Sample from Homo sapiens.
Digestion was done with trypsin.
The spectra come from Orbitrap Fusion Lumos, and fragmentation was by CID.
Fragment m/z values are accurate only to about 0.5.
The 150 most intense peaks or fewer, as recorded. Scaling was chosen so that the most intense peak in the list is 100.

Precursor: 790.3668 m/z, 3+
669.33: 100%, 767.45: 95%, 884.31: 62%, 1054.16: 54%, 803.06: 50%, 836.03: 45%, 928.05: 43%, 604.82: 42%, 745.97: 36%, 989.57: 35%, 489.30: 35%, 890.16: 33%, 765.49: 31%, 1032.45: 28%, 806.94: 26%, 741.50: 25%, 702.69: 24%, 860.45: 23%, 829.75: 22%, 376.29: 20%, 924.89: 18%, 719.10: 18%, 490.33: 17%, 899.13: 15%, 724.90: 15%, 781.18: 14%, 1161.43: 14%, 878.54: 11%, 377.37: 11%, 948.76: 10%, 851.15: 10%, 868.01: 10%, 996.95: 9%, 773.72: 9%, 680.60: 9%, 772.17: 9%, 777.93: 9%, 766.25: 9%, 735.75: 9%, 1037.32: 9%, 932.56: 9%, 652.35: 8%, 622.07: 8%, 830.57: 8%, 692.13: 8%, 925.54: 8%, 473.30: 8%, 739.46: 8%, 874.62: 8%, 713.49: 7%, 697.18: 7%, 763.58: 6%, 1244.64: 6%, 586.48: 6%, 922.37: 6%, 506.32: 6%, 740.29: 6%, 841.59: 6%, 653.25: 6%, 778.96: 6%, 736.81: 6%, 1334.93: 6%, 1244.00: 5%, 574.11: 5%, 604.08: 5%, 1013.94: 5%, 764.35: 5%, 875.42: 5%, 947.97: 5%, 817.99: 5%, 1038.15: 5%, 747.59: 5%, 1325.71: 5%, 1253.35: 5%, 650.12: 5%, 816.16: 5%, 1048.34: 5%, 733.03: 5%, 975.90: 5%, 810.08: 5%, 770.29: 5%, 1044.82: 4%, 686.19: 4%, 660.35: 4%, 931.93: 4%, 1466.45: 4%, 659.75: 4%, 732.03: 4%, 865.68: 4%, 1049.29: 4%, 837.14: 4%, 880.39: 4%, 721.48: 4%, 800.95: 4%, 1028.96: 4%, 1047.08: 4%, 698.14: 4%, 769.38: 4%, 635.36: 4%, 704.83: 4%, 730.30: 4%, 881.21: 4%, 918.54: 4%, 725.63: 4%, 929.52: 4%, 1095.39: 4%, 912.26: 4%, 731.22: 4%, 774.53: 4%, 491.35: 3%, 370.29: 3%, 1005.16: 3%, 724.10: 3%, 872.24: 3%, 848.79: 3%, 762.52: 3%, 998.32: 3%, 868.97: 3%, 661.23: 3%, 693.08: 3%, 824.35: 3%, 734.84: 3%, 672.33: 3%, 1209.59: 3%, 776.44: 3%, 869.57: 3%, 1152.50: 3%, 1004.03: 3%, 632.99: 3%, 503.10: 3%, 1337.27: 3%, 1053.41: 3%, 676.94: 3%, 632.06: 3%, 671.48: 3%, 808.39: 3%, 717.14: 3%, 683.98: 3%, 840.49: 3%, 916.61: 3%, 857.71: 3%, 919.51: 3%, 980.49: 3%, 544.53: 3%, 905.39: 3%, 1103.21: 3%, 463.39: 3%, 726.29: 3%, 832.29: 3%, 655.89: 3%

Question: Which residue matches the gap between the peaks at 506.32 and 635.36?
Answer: Difference 129.04, in line with glutamate (E) (residue mass 129.04).

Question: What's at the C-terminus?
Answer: Aspartate, symbol D.

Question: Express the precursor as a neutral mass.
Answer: Take the m/z, subtract 1.00728, multiply what remains by 3, and you get 2368.079 Da.

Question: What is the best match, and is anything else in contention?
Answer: (tmt)-FEEESK(tmt)EPVADEEEED 99%

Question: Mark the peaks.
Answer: 765.49 y6, 836.03 y7, 1032.45 y9, 1161.43 y10, 868.01 y13^2, 932.56 y14^2, 996.95 y15^2, 506.32 b2, 635.36 b3, 604.82 b6^2, 669.33 b7^2, 767.45 b9^2, 803.06 b10^2, 860.45 b11^2, 924.89 b12^2, 989.57 b13^2, 1054.16 b14^2, 837.14 y7 13C

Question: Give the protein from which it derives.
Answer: Methylosome subunit pICln (CLNS1A, P54105), residues 86 to 101.